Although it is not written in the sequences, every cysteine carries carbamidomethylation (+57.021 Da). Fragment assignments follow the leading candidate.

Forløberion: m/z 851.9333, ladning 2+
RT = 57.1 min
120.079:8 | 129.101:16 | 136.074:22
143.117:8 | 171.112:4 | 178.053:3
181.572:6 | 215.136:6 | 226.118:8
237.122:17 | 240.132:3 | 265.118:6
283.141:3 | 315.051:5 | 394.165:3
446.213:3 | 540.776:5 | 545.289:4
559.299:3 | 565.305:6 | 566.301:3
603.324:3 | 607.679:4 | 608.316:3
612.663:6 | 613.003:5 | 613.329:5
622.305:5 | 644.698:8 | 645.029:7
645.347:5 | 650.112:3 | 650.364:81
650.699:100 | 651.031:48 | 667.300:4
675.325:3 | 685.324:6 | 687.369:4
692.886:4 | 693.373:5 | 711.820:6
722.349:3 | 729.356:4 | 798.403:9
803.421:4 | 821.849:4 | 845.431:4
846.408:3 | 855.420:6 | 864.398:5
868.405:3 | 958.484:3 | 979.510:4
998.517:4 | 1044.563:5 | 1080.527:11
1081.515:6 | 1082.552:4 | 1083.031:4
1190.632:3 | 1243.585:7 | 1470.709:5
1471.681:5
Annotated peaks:
265.12,b2 +TY
394.17,b3 +E
685.32,b5 +KY
798.40,b6 +L
855.42,b7 +G
1080.53,b9 +PQ
540.78,b9^2
1243.59,b10 +Y
622.31,b10^2
1470.71,b13 +VAG
215.14,y2-18
667.30,b5-18
237.12,a2
136.07,Imm-Y
Top hit: TYEKYLGPQYVAGIT
Confidence in the match: confident
Theoretical neutral mass: 1701.8614 Da; Matched intensity: 20%; Bond coverage: 8 of 14; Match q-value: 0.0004; Source protein: Lactotransferrin (LTF, P02788); Position in protein: 677-691; Observed mass: 1701.852 Da

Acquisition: Sample: Homo sapiens. Sample conditions: material: tear fluid; extract: endogenous peptides (10 kDa filtrate). Note that the peptides were measured with no protease digestion. Instrument and fragmentation method: Orbitrap Eclipse, HCD.